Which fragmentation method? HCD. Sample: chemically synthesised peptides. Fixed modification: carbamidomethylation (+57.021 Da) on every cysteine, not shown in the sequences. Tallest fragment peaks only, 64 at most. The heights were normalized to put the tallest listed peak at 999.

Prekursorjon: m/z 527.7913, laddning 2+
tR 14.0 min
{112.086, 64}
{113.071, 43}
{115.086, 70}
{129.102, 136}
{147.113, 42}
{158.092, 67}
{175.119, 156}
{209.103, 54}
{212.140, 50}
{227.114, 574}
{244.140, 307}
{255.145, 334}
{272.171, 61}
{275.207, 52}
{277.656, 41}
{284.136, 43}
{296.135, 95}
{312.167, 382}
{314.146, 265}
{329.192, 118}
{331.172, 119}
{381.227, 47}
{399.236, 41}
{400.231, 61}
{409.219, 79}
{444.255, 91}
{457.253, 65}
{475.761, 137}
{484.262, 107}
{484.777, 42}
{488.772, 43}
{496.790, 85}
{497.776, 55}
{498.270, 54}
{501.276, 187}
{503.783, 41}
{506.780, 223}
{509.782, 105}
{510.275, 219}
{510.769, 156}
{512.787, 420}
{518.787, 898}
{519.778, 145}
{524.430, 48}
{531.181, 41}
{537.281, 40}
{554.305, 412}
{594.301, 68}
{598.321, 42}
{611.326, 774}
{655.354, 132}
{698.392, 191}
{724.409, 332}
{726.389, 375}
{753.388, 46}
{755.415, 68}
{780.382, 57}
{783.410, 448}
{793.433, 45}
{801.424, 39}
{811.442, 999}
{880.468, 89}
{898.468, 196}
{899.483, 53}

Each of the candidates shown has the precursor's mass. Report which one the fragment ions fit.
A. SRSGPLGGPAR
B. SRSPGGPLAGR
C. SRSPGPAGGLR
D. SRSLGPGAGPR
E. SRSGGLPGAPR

Answer: D, SRSLGPGAGPR.

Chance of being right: 99%
Fragment ions: 112.086: R-NH3 immonium; 158.092: y1-NH3; 175.119: y1; 227.114: b2-NH3; 244.140: b2; 255.145: y2-NH3; 272.171: y2; 277.656: y6++; 312.167: y3-NH3; 314.146: b3-NH3; 329.192: y3; 331.172: b3; 400.231: y4; 444.255: b4; 457.253: y5; 475.761: y10-NH3++; 501.276: b5; 518.787: p-H2O++; 537.281: y6-NH3; 554.305: y6; 594.301: y7-NH3; 611.326: y7; 655.354: b7; 698.392: a8; 724.409: y8; 726.389: b8; 755.415: a9; 783.410: b9; 793.433: y9-H2O; 811.442: y9; 880.468: b10